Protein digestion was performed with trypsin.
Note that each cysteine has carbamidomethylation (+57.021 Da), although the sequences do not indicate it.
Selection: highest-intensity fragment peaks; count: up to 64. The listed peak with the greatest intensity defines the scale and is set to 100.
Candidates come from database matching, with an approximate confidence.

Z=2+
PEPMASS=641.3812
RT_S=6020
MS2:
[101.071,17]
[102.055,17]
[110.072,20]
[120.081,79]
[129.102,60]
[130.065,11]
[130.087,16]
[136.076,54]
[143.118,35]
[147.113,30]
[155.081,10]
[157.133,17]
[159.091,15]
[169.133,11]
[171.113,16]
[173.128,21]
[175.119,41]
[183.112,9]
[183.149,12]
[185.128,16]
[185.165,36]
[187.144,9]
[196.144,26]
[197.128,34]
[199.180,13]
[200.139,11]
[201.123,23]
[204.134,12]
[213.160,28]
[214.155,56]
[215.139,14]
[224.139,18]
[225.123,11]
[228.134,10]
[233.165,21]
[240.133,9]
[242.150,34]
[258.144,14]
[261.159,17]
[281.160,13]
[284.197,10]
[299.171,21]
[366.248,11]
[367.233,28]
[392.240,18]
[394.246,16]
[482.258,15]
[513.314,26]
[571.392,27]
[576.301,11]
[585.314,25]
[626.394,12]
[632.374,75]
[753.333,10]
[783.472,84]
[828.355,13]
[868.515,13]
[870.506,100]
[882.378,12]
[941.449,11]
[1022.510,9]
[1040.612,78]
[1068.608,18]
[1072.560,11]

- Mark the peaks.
  175.12 = y1, 571.39 = y5, 783.47 = y7, 392.24 = y7^2, 870.51 = y8, 1040.61 = y10, 242.15 = b2, 299.17 = b3, 224.14 = b2-H2O, 225.12 = b2-NH3, 281.16 = b3-H2O, 394.25 = b4-H2O, 482.26 = b5-NH3, 101.07 = a1, 214.16 = a2, 632.37 = precursor-H2O^2, 240.13 = int(GIS-H2O), 258.14 = int(GIS), 284.20 = int(LGI)

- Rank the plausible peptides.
  QLGISPDALVLR
Confidence in the match: 99%

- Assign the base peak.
  m/z 870.506 is labelled y8, which refers to the last 8 residues (SPDALVLR), charge 1+.